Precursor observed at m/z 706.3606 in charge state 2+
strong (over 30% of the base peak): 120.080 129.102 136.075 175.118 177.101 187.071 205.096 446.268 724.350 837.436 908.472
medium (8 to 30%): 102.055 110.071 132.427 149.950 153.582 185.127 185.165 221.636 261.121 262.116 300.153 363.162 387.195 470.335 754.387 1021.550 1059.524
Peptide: GFGELAIYDTAVR
Estimated probability: 99%
Not ruled out: none in contention
PTMs: none
Chemical formula: C64H98N16O20
Precursor mass error: -5.4 ppm
Intensity explained: 71%
Bonds covered: 8 of 12
Protein match: Uncharacterized protein (NITMOv2_2944, A0A0K2GEQ7)
Position in protein: 117-129
Species: Nitrospira moscoviensis
Neutral mass: 1410.707 Da
Residues whose order the peaks leave open: G1-F2, Y8-D9, T10-V12
Assignments:
m/z 102.055: immonium E
m/z 120.080: immonium F
m/z 136.075: immonium Y
m/z 175.118: y1
m/z 177.101: a2
m/z 185.127: internal LA
m/z 187.071: internal GE
m/z 205.096: b2
m/z 262.116: b3
m/z 300.153: internal GEL
m/z 446.268: y4
m/z 724.350: y6
m/z 837.436: y7
m/z 908.472: y8
m/z 1021.550: y9

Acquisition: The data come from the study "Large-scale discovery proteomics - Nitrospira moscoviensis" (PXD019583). The sample originates from Nitrospira moscoviensis. Sample conditions: run type: fraction series; strain: M-1; genome: NZ_CP011801.1; material: cells; medium: NOB mineral salts medium with nitrite; setting: membrane bioreactor, steady state; extract: soluble protein fraction, high pH reversed-phase fractionated; fraction: high pH fraction 4. The protease used was trypsin. Tandem mass spectra were obtained on Q Exactive.